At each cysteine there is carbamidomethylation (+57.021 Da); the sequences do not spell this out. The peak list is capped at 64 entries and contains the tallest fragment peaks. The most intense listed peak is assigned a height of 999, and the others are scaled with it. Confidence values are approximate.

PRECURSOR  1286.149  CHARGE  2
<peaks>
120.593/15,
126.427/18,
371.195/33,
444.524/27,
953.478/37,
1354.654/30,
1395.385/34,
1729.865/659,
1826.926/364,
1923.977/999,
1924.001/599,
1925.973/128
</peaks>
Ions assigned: 1923.98 y20; 1729.87 y18; 1826.93 y19; 953.48 y20-18^2; 371.20 b4-18
Matches: {"STSLSTAPPPPASSASTTGALGEQLSR": "60%", "anything else": "40%"}

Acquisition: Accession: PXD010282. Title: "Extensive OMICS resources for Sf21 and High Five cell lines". Organisms in this study: Spodoptera frugiperda and Trichoplusia ni. Experimental condition: strain: High Five; material: cells; extract: tryptic peptides, high pH reversed-phase prefractionated; method: MaxQuant Andromeda peak list, HCD FTMS. Protein digestion was performed with trypsin. Where isotope peaks gave a fragment's charge, it was converted to its singly charged m/z.